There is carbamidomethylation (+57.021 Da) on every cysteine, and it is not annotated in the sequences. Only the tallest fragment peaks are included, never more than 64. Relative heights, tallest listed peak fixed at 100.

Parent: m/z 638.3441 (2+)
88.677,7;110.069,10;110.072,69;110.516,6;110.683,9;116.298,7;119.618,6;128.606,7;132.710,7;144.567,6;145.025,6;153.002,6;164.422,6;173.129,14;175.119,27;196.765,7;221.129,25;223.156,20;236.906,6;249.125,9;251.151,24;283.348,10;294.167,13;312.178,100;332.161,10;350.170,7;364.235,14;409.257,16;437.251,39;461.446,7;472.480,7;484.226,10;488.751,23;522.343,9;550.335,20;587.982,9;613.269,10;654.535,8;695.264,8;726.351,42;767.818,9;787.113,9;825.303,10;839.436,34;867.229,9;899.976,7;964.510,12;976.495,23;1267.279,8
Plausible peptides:
- VSIHIIEGDHR (confident)
Theoretical neutral mass: 1274.6731 Da | Mass error: +0.4 ppm | Share of listed intensity explained: 66% | Bond coverage: 7 of 10 | Precursor neutral mass: 1274.674 Da | Residues the ladder does not order: V1-I3, G8-D9
What each peak is: 110.072 -> immonium H | 175.119 -> y1 | 223.156 -> IH-CO internal | 251.151 -> IH internal | 294.167 -> y2-H2O | 312.178 -> y2 | 364.235 -> IHI internal | 409.257 -> a4 | 437.251 -> b4 | 484.226 -> y4 | 488.751 -> y8²⁺ | 522.343 -> a5 | 550.335 -> b5 | 613.269 -> y5 | 726.351 -> y6 | 839.436 -> y7 | 964.510 -> b9 | 976.495 -> y8

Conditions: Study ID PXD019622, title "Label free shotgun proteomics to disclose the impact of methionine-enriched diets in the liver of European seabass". Sample organism: Dicentrarchus labrax. Experimental condition: material: liver; time: 85 days of feeding. Digestion: trypsin. Acquisition instrument: Q Exactive.